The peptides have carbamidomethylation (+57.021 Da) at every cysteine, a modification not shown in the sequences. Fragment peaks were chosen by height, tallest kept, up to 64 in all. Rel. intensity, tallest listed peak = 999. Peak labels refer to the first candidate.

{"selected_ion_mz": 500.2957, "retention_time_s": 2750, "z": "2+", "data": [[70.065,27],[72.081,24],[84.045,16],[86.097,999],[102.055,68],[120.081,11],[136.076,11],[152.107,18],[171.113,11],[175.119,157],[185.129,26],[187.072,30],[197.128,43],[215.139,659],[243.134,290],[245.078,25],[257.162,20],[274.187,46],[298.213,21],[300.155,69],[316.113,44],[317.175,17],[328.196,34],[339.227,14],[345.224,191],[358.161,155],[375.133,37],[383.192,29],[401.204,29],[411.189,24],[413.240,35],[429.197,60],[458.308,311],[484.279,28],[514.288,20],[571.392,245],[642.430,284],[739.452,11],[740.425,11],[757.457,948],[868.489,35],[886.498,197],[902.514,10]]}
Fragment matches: {"175.119": "y1", "274.187": "y2", "345.224": "y3", "458.308": "y4", "571.392": "y5", "642.430": "y6", "757.457": "y7", "886.498": "y8", "243.134": "b2", "358.161": "b3", "429.197": "b4", "257.162": "y2-NH3", "328.196": "y3-NH3", "739.452": "y7-H2O", "740.425": "y7-NH3", "868.489": "y8-H2O", "411.189": "b4-H2O", "215.139": "a2", "401.204": "a4", "171.113": "int. AV", "185.129": "int. AL", "187.072": "int. DA", "245.078": "int. ED", "298.213": "int. ALI", "300.155": "int. DAL", "316.113": "int. EDA", "413.240": "int. DALI", "72.081": "imm(V)", "84.045": "imm(E-H2O)", "86.097": "imm(L/I)", "102.055": "imm(E)"}
Proposed peptide: LEDALIAVR
Match confidence: confident
Chemical formula: C44H78N12O14 | Explained intensity: 95% | Bonds covered: 8 of 8 | Protein's organism: Sordaria macrospora | Precursor neutral mass: 998.577 Da | Specificity: one end was not made by the enzyme

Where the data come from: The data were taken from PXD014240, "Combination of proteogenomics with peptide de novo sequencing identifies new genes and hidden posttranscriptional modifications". Sample species: Sordaria macrospora. Sample details: strain: R19027 (wild type); genotype: wild type; genome: PRJNA391581; material: mycelium; time: 7 days; medium: BMM liquid medium; method: trypsin digestion, pH 8. Proteins were cut into peptides with trypsin.